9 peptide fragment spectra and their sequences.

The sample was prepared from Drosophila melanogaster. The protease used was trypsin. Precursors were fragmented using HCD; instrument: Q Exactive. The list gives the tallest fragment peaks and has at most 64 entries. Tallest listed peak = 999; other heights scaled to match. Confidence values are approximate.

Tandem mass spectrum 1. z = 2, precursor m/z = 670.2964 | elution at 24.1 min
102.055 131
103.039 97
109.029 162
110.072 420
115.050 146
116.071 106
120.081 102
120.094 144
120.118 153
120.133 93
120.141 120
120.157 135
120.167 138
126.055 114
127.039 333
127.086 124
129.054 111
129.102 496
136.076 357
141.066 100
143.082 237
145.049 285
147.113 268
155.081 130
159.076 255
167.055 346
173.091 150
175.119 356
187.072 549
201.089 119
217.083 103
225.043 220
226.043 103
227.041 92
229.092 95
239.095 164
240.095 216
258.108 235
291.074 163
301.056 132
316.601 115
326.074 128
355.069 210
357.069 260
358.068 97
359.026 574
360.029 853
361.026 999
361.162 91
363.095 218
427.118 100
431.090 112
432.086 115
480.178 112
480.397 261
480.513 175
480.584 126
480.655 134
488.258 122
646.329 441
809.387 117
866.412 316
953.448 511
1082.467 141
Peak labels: 175.119 y1+ | 488.258 y4+ | 646.329 y6+ | 809.387 y7+ | 866.412 y8+ | 953.448 y9+ | 187.072 b2+ | 258.108 b3+ | 240.095 b3-H2O+ | 159.076 a2+ | 102.055 E immonium | 136.076 Y immonium
Best match: DAAESGYGTNAQR [confident]
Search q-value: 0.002

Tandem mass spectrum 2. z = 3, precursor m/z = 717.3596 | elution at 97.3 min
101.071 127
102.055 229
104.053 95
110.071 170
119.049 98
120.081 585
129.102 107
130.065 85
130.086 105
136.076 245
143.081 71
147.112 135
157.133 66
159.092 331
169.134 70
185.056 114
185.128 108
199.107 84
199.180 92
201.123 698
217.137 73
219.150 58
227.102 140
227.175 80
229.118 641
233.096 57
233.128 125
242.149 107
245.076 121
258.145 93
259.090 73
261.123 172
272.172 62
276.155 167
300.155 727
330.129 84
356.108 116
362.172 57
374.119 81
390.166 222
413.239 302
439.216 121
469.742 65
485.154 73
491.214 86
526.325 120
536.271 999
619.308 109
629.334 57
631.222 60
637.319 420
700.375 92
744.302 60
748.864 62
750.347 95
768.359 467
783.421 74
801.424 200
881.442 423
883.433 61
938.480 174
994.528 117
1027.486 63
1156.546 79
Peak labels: 147.112 y1+ | 276.155 y2+ | 439.216 y3+ | 536.271 y4+ | 637.319 y5+ | 768.359 y6+ | 881.442 y7+ | 994.528 y8+ | 229.118 b2+ | 300.155 b3+ | 413.239 b4+ | 526.325 b5+ | 783.421 b7+ | 1027.486 b9+ | 1156.546 b10+ | 129.102 y1-H2O+ | 130.086 y1-NH3+ | 258.145 y2-H2O+ | 619.308 y5-H2O+ | 750.347 y6-H2O+ | 201.123 a2+ | 157.133 internal-LA-CO | 185.128 internal-LA | 199.107 internal-TP | 199.180 internal-LL-CO | 227.175 internal-LL | 233.096 internal-MT | 233.128 internal-PY-CO | 242.149 internal-LQ | 245.076 internal-ED | 259.090 internal-EE | 261.123 internal-PY | 356.108 internal-EDE-H2O | 362.172 internal-TPY | 374.119 internal-EDE | 390.166 internal-PYE | 491.214 internal-TPYE | 101.071 Q immonium | 102.055 E immonium | 104.053 M immonium | 136.076 Y immonium
Best match: DLALLQEDEEILMTPYEK [confident]
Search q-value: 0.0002

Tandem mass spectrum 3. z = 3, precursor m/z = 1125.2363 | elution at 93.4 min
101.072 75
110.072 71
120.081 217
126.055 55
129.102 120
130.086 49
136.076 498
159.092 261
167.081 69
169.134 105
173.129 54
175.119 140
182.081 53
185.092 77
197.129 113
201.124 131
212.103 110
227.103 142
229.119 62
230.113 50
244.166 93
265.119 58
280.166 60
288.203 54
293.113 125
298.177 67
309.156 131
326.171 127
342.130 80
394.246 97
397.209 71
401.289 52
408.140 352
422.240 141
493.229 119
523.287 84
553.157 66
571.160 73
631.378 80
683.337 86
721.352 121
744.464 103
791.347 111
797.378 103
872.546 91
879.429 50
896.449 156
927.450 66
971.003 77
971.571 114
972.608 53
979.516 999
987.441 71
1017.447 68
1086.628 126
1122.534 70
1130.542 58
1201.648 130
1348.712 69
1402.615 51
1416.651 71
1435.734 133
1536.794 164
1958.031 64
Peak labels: 175.119 y1+ | 288.203 y2+ | 401.289 y3+ | 631.378 y5+ | 744.464 y6+ | 971.571 y8+ | 1086.628 y9+ | 1201.648 y10+ | 1348.712 y11+ | 1435.734 y12+ | 1536.794 y13+ | 1958.031 y17+ | 979.516 y17++ | 293.113 b2+ | 408.140 b3+ | 1416.651 b13+ | 971.003 y17-NH3++ | 265.119 a2+ | 169.134 internal-PV-CO | 197.129 internal-PV | 201.124 internal-DI-CO | 212.103 internal-PN | 229.119 internal-DI | 230.113 internal-ATG | 309.156 internal-PPN | 326.171 internal-DIP | 397.209 internal-PVEA | 422.240 internal-PPNI | 523.287 internal-PPNIT | 101.072 Q immonium | 120.081 F immonium | 136.076 Y immonium
Best match: YEDIPVEATGQNVPPNITSFDDVQLTEIIR [fairly confident]
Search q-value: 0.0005

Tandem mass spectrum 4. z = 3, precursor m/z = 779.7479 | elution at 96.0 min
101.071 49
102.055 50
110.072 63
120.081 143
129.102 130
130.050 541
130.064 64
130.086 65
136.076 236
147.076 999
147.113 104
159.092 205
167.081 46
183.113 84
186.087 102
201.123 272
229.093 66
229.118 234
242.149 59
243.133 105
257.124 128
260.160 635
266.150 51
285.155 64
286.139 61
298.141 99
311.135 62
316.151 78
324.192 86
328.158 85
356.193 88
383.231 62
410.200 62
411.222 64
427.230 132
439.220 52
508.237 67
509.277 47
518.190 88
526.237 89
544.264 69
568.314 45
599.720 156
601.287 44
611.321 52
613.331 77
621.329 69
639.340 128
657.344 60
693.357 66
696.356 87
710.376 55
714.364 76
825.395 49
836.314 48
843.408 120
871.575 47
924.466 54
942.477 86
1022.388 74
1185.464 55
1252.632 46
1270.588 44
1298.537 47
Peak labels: 147.076 y1+ | 260.160 y2+ | 229.118 b2+ | 544.264 b5+ | 657.344 b6+ | 714.364 b7+ | 843.408 b8+ | 942.477 b9+ | 130.050 y1-NH3+ | 242.149 y2-H2O+ | 243.133 y2-NH3+ | 324.192 b3-H2O+ | 439.220 b4-H2O+ | 639.340 b6-H2O+ | 696.356 b7-H2O+ | 825.395 b8-H2O+ | 924.466 b9-H2O+ | 102.055 a1+ | 201.123 a2+ | 186.087 internal-AN | 229.093 internal-NN | 257.124 internal-ANA | 285.155 internal-VAN | 286.139 internal-GEV | 298.141 internal-LDS-H2O | 316.151 internal-LDS | 356.193 internal-VANA | 383.231 internal-PSVV | 427.230 internal-VVNN | 101.071 Q immonium
Best match: EVLDSLGEVVNNPSVVANAAVLQ [fairly confident]
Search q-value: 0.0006

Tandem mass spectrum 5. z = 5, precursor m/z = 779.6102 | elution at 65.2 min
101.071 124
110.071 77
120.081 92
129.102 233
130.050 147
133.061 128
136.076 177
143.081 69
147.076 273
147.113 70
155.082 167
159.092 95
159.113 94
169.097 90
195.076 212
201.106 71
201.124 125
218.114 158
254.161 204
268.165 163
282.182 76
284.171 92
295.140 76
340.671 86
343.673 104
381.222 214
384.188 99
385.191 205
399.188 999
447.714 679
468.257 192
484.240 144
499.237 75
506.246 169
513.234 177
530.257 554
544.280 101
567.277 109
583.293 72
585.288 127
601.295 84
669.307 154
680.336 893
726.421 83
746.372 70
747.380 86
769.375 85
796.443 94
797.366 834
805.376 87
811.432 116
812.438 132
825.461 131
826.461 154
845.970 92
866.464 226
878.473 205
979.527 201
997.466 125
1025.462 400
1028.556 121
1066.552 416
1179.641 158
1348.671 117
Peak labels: 147.113 y1+ | 284.171 y2+ | 381.222 y3+ | 468.257 y4+ | 680.336 y6+ | 340.671 y6++ | 878.473 y8+ | 979.527 y9+ | 1066.552 y10+ | 1179.641 y11+ | 254.161 b2+ | 506.246 b4+ | 669.307 b5+ | 797.366 b6+ | 399.188 b6++ | 447.714 b7++ | 1025.462 b8+ | 513.234 b8++ | 805.376 b14++ | 129.102 y1-H2O+ | 769.375 a6+ | 997.466 a8+ | 155.082 internal-PG | 169.097 internal-PA | 201.124 internal-IS | 268.165 internal-PGI | 282.182 internal-PAI | 484.240 internal-PGITD | 585.288 internal-PGITDT | 101.071 Q immonium | 110.071 H immonium | 136.076 Y immonium
Best match: RPHDYQPMPGITDTPAIKPAVVSSGVISTVVPDSPHK [fairly confident]
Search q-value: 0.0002

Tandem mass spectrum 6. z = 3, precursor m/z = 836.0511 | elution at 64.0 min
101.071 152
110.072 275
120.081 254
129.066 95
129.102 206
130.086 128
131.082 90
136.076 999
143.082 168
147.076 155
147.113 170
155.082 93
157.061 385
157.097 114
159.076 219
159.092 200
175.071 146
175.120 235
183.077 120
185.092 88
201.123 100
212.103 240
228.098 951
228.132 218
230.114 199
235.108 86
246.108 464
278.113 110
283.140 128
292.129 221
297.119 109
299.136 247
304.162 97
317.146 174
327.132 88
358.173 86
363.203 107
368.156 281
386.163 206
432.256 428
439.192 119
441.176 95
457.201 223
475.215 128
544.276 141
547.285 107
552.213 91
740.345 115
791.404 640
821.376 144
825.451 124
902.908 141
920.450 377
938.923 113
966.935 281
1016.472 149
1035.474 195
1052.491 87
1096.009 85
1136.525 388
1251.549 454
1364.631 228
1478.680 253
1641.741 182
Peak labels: 175.120 y1+ | 304.162 y2+ | 432.256 y3+ | 547.285 y4+ | 791.404 y6+ | 920.450 y7+ | 1035.474 y8+ | 1136.525 y9+ | 1251.549 y10+ | 1364.631 y11+ | 1478.680 y12+ | 1641.741 y13+ | 821.376 y13++ | 902.908 y14++ | 966.935 y16++ | 1016.472 y17++ | 175.071 b2+ | 246.108 b3+ | 317.146 b4+ | 475.215 b6+ | 157.061 b2-H2O+ | 228.098 b3-H2O+ | 299.136 b4-H2O+ | 386.163 b5-H2O+ | 457.201 b6-H2O+ | 147.076 a2+ | 101.071 internal-GA-CO | 129.066 internal-GA | 129.102 internal-VG-CO | 131.082 internal-SA-CO | 143.082 internal-AA | 157.097 internal-VG | 159.076 internal-SA | 212.103 internal-SAA-H2O | 228.132 internal-NL | 230.114 internal-SAA | 235.108 internal-AY | 278.113 internal-YN | 292.129 internal-GAY | 327.132 internal-YY | 441.176 internal-YYN | 120.081 F immonium | 136.076 Y immonium
Best match: SSAASAVGAYYNLDTDEPFDKER [confident]
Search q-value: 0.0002

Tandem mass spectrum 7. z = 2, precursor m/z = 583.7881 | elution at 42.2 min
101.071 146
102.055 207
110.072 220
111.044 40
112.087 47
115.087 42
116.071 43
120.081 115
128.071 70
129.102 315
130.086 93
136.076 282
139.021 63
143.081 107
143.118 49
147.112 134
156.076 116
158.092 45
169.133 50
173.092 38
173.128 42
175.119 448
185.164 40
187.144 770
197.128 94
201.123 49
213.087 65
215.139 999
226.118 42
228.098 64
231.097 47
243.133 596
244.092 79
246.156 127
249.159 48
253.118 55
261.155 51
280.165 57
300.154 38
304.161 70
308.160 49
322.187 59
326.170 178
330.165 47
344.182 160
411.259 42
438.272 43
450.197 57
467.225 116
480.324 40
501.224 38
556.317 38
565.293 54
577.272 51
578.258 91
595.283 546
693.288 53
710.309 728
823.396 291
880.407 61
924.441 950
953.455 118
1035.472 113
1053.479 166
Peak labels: 175.119 y1+ | 304.161 y2+ | 467.225 y3+ | 595.283 y4+ | 710.309 y5+ | 823.396 y6+ | 924.441 y7+ | 1053.479 y8+ | 243.133 b2+ | 344.182 b3+ | 158.092 y1-NH3+ | 450.197 y3-NH3+ | 577.272 y4-H2O+ | 578.258 y4-NH3+ | 693.288 y5-NH3+ | 1035.472 y8-H2O+ | 326.170 b3-H2O+ | 215.139 a2+ | 213.087 internal-ET-H2O | 231.097 internal-ET | 244.092 internal-DQ | 330.165 internal-TID | 101.071 Q immonium | 102.055 E immonium | 112.087 R-NH3 immonium | 136.076 Y immonium
Best match: LETIDQYER [confident]
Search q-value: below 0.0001

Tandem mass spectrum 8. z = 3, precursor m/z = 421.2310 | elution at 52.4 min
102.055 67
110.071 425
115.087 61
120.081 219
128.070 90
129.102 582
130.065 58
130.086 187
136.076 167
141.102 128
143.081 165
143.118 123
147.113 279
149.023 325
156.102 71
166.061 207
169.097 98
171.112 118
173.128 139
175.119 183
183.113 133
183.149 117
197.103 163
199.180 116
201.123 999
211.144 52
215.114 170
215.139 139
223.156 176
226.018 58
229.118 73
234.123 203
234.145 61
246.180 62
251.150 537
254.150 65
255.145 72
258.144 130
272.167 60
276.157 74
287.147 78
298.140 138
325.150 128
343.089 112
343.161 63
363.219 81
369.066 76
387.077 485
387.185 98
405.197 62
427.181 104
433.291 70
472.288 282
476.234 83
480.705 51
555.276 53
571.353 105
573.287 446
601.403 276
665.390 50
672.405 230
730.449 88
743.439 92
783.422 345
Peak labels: 147.113 y1+ | 276.157 y2+ | 405.197 y3+ | 476.234 y4+ | 573.287 y5+ | 287.147 y5++ | 783.422 y7+ | 229.118 b2+ | 129.102 y1-H2O+ | 130.086 y1-NH3+ | 258.144 y2-H2O+ | 387.185 y3-H2O+ | 555.276 y5-H2O+ | 201.123 a2+ | 298.140 internal-PAE | 427.181 internal-PAEE | 102.055 E immonium | 110.071 H immonium
Best match: DLLHPLPAEEK [confident]
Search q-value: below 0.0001

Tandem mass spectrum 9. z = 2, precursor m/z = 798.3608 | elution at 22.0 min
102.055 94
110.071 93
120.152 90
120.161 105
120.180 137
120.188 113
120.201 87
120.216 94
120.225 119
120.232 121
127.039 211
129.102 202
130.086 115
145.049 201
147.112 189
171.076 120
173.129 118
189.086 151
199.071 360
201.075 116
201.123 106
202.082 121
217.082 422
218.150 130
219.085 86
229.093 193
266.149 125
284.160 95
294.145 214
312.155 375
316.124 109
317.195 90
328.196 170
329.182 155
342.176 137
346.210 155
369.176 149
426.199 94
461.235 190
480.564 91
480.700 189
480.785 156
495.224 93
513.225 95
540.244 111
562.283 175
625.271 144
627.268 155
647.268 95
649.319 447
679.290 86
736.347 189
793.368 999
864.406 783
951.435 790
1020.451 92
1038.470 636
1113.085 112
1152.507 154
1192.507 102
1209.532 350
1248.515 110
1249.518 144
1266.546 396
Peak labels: 147.112 y1+ | 218.150 y2+ | 346.210 y3+ | 461.235 y4+ | 562.283 y5+ | 649.319 y6+ | 736.347 y7+ | 793.368 y8+ | 864.406 y9+ | 951.435 y10+ | 1038.470 y11+ | 1152.507 y12+ | 1209.532 y13+ | 1266.546 y14+ | 217.082 b2+ | 129.102 y1-H2O+ | 130.086 y1-NH3+ | 201.123 y2-NH3+ | 328.196 y3-H2O+ | 329.182 y3-NH3+ | 1020.451 y11-H2O+ | 1192.507 y13-NH3+ | 1249.518 y14-NH3+ | 625.271 y14-NH3++ | 199.071 b2-H2O+ | 312.155 b3-H2O+ | 369.176 b4-H2O+ | 426.199 b5-H2O+ | 540.244 b6-H2O+ | 627.268 b7-H2O+ | 102.055 a1+ | 189.086 a2+ | 202.082 internal-NS | 229.093 internal-GGN | 316.124 internal-GGNS | 342.176 internal-LGGN
Best match: ESLGGNSSAGSSTDQAK [confident]
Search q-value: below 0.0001